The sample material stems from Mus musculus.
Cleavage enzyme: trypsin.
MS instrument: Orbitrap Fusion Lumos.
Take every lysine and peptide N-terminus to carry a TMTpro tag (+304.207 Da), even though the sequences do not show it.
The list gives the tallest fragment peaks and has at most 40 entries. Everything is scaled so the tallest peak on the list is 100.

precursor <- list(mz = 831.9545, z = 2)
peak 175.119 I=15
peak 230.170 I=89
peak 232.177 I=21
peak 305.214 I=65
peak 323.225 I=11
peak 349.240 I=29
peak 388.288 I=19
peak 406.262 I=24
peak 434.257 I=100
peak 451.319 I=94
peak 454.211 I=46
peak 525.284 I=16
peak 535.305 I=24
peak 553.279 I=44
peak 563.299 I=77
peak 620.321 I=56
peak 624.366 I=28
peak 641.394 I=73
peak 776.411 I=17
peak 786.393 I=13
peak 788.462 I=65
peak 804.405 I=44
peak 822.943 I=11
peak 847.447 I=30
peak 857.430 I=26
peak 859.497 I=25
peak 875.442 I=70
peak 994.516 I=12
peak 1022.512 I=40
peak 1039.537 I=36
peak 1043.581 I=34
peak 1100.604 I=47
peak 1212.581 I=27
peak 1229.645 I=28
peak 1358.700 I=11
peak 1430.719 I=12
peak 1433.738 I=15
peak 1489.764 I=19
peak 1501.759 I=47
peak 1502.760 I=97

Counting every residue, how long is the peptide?
9 residues in total.

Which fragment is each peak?
451.319 y1 | 641.394 y2 | 788.462 y3 | 859.497 y4 | 1043.581 y6 | 1100.604 y7 | 1229.645 y8 | 434.257 b1 | 563.299 b2 | 620.321 b3 | 804.405 b5 | 875.442 b6 | 1022.512 b7 | 1212.581 b8 | 624.366 y2-NH3 | 786.393 b5-H2O | 857.430 b6-H2O | 406.262 a1 | 535.305 a2 | 776.411 a5 | 847.447 a6 | 994.516 a7 | 822.943 p-H2O^2 | 305.214 intact tag

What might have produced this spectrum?
EEGPSAFW(+3.99)K, probability 90%

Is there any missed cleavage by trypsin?
It has none.

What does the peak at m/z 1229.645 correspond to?
The signal at m/z 1229.645 corresponds to y8, namely the last 8 residues (EGPSAFWK), charge 1+.